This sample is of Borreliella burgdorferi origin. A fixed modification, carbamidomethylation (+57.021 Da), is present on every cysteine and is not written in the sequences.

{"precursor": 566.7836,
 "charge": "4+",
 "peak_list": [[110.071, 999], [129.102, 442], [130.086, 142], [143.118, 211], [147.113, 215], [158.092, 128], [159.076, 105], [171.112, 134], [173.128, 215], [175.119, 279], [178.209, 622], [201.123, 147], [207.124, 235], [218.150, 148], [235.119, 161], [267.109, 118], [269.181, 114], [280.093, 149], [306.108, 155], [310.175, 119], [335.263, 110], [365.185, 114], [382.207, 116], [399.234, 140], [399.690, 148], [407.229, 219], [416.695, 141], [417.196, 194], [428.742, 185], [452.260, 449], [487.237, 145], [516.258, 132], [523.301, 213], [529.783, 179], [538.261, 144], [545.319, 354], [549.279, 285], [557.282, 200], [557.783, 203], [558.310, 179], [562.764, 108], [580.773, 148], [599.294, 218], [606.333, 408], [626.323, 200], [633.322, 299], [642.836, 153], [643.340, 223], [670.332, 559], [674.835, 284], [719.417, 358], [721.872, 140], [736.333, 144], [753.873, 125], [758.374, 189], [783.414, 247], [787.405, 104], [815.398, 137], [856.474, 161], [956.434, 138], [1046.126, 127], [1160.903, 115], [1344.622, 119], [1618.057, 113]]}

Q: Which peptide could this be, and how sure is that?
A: KREETNGTGIEEHIAM(+15.99)PHAK
Est. probability: 99%

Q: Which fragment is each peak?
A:
110.07,imm H
670.33,y6
452.26,y4
129.10,y1-18
606.33,y6-64
719.42,y7-64
674.84,y12^2+
783.41,y7
643.34,y12-64^2+ isotope
599.29,y5
147.11,y1
626.32,b5-18
758.37,b6
856.47,y8-64
642.84,y12-64^2+
218.15,y2
399.69,b7-17^2+
580.77,y10-18^2+
201.12,y2-17
487.24,b9^2+
130.09,y1-17
721.87,y14-64^2+
956.43,b9-17
815.40,b7
516.26,y9-18^2+
753.87,y14^2+
1344.62,b12
787.41,a7

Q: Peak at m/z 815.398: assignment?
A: The annotation at m/z 815.398 is b7, which stands for the first 7 residues (KREETNG), charge 1+.

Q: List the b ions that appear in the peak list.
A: b6, b7, b9 and b12.

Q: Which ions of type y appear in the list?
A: y1, y2, y4, y5, y6, y7, y12 and y14.

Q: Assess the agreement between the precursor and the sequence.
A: The theoretical m/z is 566.7827, which gives an error of +1.7 ppm.